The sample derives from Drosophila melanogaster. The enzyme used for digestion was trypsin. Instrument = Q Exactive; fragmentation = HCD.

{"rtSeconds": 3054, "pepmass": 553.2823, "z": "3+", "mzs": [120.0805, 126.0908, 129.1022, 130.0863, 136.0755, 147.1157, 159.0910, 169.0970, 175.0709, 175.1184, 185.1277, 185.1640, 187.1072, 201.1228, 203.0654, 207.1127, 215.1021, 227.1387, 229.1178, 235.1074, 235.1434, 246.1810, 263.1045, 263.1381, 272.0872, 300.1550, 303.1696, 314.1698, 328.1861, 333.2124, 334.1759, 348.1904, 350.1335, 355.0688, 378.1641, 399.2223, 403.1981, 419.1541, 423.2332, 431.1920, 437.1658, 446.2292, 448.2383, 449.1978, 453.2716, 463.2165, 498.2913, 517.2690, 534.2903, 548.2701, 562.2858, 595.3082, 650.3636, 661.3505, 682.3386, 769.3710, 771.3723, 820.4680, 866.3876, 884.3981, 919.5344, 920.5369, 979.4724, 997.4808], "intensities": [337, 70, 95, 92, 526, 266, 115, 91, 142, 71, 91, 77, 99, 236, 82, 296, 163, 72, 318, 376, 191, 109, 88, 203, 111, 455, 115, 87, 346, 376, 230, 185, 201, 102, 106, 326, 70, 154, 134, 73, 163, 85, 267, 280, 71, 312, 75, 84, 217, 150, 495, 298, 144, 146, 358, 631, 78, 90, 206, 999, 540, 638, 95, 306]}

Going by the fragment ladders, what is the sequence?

The neutral mass is 1656.825 Da for the 3+ precursor at m/z 553.2823.

Stepping through the y ions from the C-terminus, beginning from water plus a proton (19.018):
y2 246.1810: +227.1632 = tentatively K + V, order unknown
y3 333.2124: +87.0314 = S
y4 448.2383: +115.0259 = D
y5 595.3082: +147.0699 = F
y6 682.3386: +87.0304 = S
y7 769.3710: +87.0324 = S
y8 884.3981: +115.0271 = D
y9 997.4808: +113.0827 = L/I
Intact peptide (MH+) less the final y ion: 660.35 = unidentified residues

b ladder as read from the N-terminus, with a proton (1.007) as the base:
b2 215.1021: +214.0948 = tentatively D + V, order unknown
b3 328.1861: +113.0840 = L/I
b4 399.2223: +71.0362 = A
b5 562.2858: +163.0635 = Y
b6 661.3505: +99.0647 = V

That gives {214.0948}LAYVLDSSFDS{227.1632}; these steps do not settle the rest. Read L as L or I.

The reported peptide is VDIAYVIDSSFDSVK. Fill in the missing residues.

214.0948 = VD (calculated 214.095)
227.1632 = VK (calculated 227.163)
Its calculated mass is 1656.825 Da, and the precursor gives 1656.825.

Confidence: 99%
Annotated peaks:
* 120.0805 = F immonium
* 129.1022 = y1-18
* 130.0863 = y1-17
* 136.0755 = Y immonium
* 175.0709 = internal-SS
* 185.1277 = internal-IA
* 187.1072 = a2
* 201.1228 = internal-DI-28
* 203.0654 = internal-DS
* 207.1127 = internal-AY-28
* 215.1021 = b2
* 229.1178 = internal-DI
* 235.1074 = internal-AY
* 235.1434 = internal-YV-28
* 246.1810 = y2
* 263.1045 = internal-FD
* 263.1381 = internal-YV
* 300.1550 = internal-DIA
* 328.1861 = b3
* 333.2124 = y3
* 334.1759 = internal-AYV
* 348.1904 = internal-IAY
* 350.1335 = internal-SFD
* 399.2223 = b4
* 437.1658 = internal-DSSF
* 448.2383 = y4
* 463.2165 = internal-DIAY
* 534.2903 = a5
* 562.2858 = b5
* 595.3082 = y5
* 661.3505 = b6
* 682.3386 = y6
* 769.3710 = y7
* 771.3723 = y14-17^2
* 866.3876 = y8-18
* 884.3981 = y8
* 979.4724 = y9-18
* 997.4808 = y9